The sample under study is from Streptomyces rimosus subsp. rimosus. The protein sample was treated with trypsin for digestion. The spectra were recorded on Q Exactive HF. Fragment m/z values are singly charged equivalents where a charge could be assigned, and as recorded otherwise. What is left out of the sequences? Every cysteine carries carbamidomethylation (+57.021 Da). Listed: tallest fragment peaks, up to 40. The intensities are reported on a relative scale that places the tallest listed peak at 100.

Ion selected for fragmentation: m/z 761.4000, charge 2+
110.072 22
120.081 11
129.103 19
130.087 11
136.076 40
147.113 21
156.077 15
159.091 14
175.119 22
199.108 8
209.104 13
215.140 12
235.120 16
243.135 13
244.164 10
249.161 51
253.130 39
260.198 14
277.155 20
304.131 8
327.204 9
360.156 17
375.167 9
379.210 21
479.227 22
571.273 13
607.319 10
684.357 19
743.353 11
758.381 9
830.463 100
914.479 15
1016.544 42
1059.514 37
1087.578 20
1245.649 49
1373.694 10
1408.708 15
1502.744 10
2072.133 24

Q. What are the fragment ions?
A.
147.113	y1
260.198	y2
830.463	y7
1016.544	y8
1087.578	y9
1245.649	y11
1408.708	y12
277.155	b2
129.103	y1-H2O
130.087	y1-NH3
249.161	a2
199.108	internal PT
215.140	internal EL-CO
243.135	internal EL
327.204	internal PTK
571.273	internal PTKDE
684.357	internal PTKDEL
136.076	Y immonium
159.091	W immonium

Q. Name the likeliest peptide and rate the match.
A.
#1 IYGTAWPTKDELK (very high, 99%)

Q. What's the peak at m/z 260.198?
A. Identity of m/z 260.198: y2 - the last 2 residues (LK), charge 1+.

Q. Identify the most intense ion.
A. The peak at m/z 830.463 is assigned to y7, which represents the last 7 residues (PTKDELK), charge 1+.

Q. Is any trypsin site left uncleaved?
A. 1 left uncut: after K9.

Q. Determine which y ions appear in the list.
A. y1, y2, y7, y8, y9, y11 and y12.